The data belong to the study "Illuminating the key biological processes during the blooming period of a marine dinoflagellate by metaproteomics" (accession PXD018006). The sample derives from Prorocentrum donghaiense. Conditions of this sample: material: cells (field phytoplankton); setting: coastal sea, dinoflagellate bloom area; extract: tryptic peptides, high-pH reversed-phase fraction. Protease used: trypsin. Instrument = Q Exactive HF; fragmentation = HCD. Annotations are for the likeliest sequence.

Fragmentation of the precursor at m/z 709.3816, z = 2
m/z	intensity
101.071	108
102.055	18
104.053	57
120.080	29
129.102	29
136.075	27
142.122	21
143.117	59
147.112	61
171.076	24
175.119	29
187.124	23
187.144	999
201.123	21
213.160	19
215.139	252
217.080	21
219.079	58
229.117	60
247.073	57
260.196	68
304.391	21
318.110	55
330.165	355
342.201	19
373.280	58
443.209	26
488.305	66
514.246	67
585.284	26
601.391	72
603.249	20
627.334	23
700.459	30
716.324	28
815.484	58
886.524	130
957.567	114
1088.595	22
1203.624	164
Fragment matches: imm. M (104.05), y1-H2O (129.10), y1 (147.11), a2 (187.14), int. LD-CO (201.12), int. VL (213.16), b2 (215.14), int. DM-CO (219.08), int. LD (229.12), int. DM (247.07), y2 (260.20), int. DMA (318.11), b3 (330.17), int. LDI (342.20), y3 (373.28), int. DVLD (443.21), y4 (488.31), y5 (601.39), y6 (700.46), y7 (815.48), y8 (886.52), y9 (957.57), y10 (1088.60), y11 (1203.62)
Top hit: TLDMAADVLDILK (0.99)
PTMs: none
Molecular formula: C62H108N14O21S
Theoretical neutral mass: 1416.7534 Da
Matched intensity: 84%
Backbone bonds with an ion: 11 of 12
Observed mass: 1416.749 Da